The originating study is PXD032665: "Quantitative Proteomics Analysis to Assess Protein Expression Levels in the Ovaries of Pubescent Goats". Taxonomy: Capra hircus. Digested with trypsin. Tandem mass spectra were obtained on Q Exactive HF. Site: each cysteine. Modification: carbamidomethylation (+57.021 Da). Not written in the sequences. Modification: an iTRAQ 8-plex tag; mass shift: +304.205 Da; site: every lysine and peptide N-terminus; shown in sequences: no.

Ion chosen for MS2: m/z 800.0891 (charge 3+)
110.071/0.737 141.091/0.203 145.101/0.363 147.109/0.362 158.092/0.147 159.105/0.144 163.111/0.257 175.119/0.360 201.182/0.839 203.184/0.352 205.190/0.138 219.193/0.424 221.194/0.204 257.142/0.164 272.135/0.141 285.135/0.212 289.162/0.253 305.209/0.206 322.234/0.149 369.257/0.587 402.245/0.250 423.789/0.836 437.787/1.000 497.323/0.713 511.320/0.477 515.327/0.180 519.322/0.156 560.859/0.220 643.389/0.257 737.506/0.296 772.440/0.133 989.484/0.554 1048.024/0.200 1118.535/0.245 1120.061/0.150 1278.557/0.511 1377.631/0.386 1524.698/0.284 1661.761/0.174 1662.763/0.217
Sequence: KHFVCEGCEQLLGGR
Confidence in the match: 99%
Not ruled out: none close
Formula: C89[13C]14H168N30[15N]2O29S2 | Precursor mass error: -2.2 ppm | Matched intensity: 58% | Order taken from the database: G7-C8
Ions assigned:
imm(H) 110.071
y(1)-NH3+ 158.092
y(1)+ 175.119
internal-HF-CO 257.142
y(3)-NH3+ 272.135
internal-HF 285.135
y(3)+ 289.162
b(1)++ 369.257
y(4)+ 402.245
b(2)++ 437.787
b(3)++ 511.320
y(5)+ 515.327
b(4)++ 560.859
y(6)+ 643.389
b(1)+ 737.506
y(7)+ 772.440
y(9)+ 989.484
y(10)+ 1118.535
y(11)+ 1278.557
y(12)+ 1377.631
y(13)+ 1524.698
y(14)+ 1661.761
y(14)+ iso1 1662.763